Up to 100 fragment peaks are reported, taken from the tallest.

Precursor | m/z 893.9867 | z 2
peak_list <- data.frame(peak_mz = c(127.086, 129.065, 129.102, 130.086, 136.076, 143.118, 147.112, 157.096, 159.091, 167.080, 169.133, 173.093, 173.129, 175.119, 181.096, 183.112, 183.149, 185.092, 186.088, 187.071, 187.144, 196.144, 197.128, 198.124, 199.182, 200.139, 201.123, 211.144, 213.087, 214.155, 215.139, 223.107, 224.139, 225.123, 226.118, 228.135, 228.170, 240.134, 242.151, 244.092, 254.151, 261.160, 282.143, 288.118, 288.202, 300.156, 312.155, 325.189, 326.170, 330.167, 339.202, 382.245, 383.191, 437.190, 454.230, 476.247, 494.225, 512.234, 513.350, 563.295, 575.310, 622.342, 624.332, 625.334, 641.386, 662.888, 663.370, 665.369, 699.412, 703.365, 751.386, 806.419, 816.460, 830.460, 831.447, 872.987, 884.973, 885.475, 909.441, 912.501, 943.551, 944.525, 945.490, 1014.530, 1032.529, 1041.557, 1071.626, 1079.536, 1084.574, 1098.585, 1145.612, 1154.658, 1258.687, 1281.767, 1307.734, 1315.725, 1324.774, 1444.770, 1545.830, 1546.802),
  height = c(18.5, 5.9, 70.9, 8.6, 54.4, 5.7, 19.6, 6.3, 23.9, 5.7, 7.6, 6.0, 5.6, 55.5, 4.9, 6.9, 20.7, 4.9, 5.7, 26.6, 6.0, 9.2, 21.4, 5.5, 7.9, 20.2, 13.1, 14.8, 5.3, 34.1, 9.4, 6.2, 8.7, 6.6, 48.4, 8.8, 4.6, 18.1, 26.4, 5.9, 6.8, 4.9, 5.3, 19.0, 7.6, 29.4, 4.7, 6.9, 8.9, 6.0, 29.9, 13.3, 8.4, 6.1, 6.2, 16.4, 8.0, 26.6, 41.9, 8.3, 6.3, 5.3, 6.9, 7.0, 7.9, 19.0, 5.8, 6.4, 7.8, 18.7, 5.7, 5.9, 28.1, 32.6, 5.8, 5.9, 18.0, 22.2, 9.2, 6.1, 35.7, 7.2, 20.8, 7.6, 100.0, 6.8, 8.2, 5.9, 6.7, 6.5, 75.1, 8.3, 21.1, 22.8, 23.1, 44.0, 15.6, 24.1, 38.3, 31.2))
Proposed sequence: QLTEGLLSELQVTAER
Probability correct: 90%
Other candidates: none in contention
Precursor mass error: +6.5 ppm
Protein match: Exocyst complex component 8 (DPMN_123023, A0A9D4GQI3)
Order taken from the database: Q1-L2, T13-E15
Matched peaks:
  175.119 y1
  214.155 a2
  224.139 b2-H2O
  225.123 b2-NH3
  242.151 b2
  282.143 int(EGL-H2O)
  288.118 int(TEG)
  300.156 int(EGL)
  312.155 int(LSE-H2O)
  325.189 b3-H2O
  326.170 b3-NH3
  330.167 int(LSE)
  454.230 b4-H2O
  476.247 y4
  512.234 b5-NH3
  575.310 y5
  624.332 b6-H2O
  703.365 y6
  816.460 y7
  884.973 precursor-H2O 2+
  885.475 precursor-NH3 2+
  945.490 y8
  1014.530 y9-H2O
  1032.529 y9
  1084.574 b10
  1145.612 y10
  1258.687 y11
  1315.725 y12
  1444.770 y13
  1545.830 y14

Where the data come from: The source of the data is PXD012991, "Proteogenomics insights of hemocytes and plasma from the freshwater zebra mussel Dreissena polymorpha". Organism: Dreissena polymorpha. Proteins run briefly into SDS-PAGE, excised as a single band, trypsin digested; peptides analysed by LC-MS/MS on a Q Exactive HF. Digestion was done with trypsin.